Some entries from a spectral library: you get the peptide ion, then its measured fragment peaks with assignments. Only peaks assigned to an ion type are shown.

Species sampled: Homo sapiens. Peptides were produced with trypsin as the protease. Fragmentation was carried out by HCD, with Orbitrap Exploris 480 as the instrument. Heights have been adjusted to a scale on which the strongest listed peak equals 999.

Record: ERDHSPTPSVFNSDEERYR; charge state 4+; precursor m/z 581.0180
120.081 70 imm F
136.076 999 imm Y
157.098 43 SP-CO internal
167.081 40 SP-H2O internal
171.113 104 PT-CO internal
175.119 128 y1
181.097 144 PT-H2O internal
185.091 98 SP internal
199.108 51 PT internal
269.622 110 b4^2
304.134 51 b5-H2O^2
313.141 148 b5^2
352.659 48 b6-H2O^2
361.664 79 b6^2
376.686 88 y5^2
401.179 50 b3
403.183 69 b7-H2O^2
412.189 118 b7^2
495.227 39 b9-H2O^2
500.235 107 y12^3
534.740 59 y8^2
538.240 136 b4
576.518 50 parent-H2O^4
576.770 65 parent-NH3^4
597.271 59 a5
607.257 103 b5-H2O
608.271 287 y9^2
625.270 233 b5
657.807 151 y10^2
701.323 314 y11^2
740.846 58 y12-H2O^2
741.341 114 y12-NH3^2
749.850 828 y12^2
752.372 64 y5
795.378 46 a7
800.375 105 y13^2
805.366 118 b7-H2O
823.377 64 b7
848.907 77 y14^2
849.397 89 y6-H2O
937.410 32 y7-NH3
1051.454 40 y8-NH3
ID confidence: 99%

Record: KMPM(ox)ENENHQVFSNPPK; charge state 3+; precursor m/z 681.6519
120.081 140 imm F
129.102 999 y1-H2O
147.112 128 y1
244.165 231 y2
260.142 82 b2
323.208 52 y3-H2O
341.217 541 y3
595.270 134 y15^3
628.259 73 b10^2
689.356 108 y6
785.846 54 b13-H2O^2
788.422 129 y7
843.881 56 y14^2
851.882 93 b14^2
883.901 61 y15-NH3^2
892.413 165 y15^2
916.483 66 y8
940.391 77 b16-NH3^2
ID confidence: 99%